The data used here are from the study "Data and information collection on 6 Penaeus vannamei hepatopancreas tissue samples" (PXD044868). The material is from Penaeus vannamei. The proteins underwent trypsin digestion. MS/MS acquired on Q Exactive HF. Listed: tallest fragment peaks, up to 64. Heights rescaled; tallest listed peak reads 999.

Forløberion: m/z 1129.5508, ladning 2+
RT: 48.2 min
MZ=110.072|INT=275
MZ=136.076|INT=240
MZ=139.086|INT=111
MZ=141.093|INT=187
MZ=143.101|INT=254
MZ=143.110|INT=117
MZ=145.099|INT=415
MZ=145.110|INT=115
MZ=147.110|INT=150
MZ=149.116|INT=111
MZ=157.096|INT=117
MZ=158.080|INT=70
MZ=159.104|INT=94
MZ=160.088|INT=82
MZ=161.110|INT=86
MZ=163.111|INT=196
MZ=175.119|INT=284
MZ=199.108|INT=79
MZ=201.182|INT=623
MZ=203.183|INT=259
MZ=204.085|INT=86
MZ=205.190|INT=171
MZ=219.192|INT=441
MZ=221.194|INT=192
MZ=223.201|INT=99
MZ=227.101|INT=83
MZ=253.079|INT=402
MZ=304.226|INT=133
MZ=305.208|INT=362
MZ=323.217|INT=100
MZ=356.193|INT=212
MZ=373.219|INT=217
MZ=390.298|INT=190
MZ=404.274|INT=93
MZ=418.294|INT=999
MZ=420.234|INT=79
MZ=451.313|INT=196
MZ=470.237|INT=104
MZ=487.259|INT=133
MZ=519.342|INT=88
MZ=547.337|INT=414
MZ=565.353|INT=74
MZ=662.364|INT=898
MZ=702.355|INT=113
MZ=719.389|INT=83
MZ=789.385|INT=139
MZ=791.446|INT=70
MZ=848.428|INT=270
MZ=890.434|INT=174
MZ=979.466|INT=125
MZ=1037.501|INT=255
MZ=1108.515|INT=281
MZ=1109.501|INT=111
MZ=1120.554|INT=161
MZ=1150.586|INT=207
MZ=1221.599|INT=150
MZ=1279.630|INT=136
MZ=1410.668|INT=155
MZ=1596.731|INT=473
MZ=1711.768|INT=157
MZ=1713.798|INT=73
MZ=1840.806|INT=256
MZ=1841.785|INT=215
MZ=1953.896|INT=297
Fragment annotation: 175.119: y1 +R, 373.219: y3 +PT, 487.259: y4 +N, 702.355: y6 +SQ, 789.385: y7 +S, 890.434: y8 +T, 1037.501: y9 +F, 1150.586: y10 +L, 1279.630: y11 +E, 1410.668: y12 +M, 1596.731: y14 +GE, 1711.768: y15 +D, 1840.806: y16 +E, 418.294: b1 +(+304.21)-L, 547.337: b2 +E, 662.364: b3 +D, 719.389: b4 +G, 848.428: b5 +E, 979.466: b6 +M, 1108.515: b7 +E, 1221.599: b8 +L, 356.193: y3-NH3, 470.237: y4-NH3, 390.298: a1, 519.342: a2, 1120.554: parent-H2O 2+, 199.108: int. PT
Putative IDs:
- (+304.21)-LEDGEMELFTSSQNPTR (prob. 99%)
Mods: an iTRAQ 8-plex tag on the N-terminus | Elemental formula: C88[13C]7H152N25[15N]O35S | Precursor error: +1.4 ppm | Intensity explained: 50% | Backbone bonds with an ion: 14 of 16 | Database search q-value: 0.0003 | Source protein: xanthine dehydrogenase (C7M84_003031, A0A3R7P891) | Location: 787-803 | Observed mass: 2257.087 Da